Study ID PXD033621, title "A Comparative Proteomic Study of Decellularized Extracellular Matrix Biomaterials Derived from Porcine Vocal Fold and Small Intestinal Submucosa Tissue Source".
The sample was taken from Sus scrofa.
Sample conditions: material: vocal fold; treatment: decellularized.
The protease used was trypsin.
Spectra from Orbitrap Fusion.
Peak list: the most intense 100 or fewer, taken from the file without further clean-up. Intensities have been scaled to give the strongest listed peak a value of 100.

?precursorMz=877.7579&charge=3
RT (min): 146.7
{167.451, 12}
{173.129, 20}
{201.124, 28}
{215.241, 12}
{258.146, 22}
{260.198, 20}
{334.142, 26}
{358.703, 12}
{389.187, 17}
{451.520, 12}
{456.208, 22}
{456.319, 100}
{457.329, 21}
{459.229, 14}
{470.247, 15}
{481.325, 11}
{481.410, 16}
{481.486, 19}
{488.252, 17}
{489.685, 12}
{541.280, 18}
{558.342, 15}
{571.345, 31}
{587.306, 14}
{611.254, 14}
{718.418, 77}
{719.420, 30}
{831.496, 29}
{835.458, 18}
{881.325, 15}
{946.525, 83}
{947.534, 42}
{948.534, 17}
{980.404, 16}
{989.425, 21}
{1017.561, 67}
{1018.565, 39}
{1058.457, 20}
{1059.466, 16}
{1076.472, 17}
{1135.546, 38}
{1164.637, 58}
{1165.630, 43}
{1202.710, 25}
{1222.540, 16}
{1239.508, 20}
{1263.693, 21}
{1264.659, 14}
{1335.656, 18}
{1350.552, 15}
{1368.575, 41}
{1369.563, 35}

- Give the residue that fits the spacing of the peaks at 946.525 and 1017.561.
  The gap comes to 71.036. The residue that fits is alanine (A), residue mass 71.037.

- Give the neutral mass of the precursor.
  2630.252 Da, which is the difference m/z − 1.00728 multiplied by 3.

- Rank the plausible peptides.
  TVGMVAGDEESYEVFADLFDPVIK
P(correct): 99%

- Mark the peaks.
  260.198 → y2
456.319 → y4
571.345 → y5
718.418 → y6
831.496 → y7
946.525 → y8
1017.561 → y9
1164.637 → y10
1263.693 → y11
201.124 → b2
258.146 → b3
389.187 → b4
488.252 → b5
989.425 → b10
1076.472 → b11
1239.508 → b12
1368.575 → b13
470.247 → b5-H2O
541.280 → b6-H2O
1058.457 → b11-H2O
1350.552 → b13-H2O
173.129 → a2
334.142 → FAD internal
459.229 → FDPV internal
719.420 → y6 iso1
947.534 → y8 iso1
948.534 → y8 iso2
1018.565 → y9 iso1
1059.466 → b11-H2O iso1

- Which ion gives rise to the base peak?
  The ion y4 gives the peak at m/z 456.319; it corresponds to the last 4 residues (PVIK), charge 1+.

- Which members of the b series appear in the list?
  b2, b3, b4, b5, b10, b11, b12 and b13.

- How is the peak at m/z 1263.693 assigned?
  m/z 1263.693 represents y11, namely the last 11 residues (VFADLFDPVIK), charge 1+.

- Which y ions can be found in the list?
  y2, y4, y5, y6, y7, y8, y9, y10 and y11.